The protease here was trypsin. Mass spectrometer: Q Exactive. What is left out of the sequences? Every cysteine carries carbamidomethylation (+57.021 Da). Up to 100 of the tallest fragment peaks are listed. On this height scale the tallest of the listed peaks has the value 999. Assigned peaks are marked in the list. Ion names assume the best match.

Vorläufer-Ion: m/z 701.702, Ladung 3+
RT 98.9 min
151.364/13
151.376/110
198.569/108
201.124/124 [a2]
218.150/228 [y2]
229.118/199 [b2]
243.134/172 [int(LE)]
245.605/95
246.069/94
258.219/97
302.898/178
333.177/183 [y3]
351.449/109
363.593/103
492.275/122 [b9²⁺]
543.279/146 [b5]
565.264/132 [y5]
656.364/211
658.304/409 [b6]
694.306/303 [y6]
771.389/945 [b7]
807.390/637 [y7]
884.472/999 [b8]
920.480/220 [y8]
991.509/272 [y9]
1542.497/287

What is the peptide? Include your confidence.
DLKDADIIVEAILETMDAK
Certainty: 99%

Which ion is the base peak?
The signal at m/z 884.472 corresponds to b8, namely the first 8 residues (DLKDADII), charge 1+.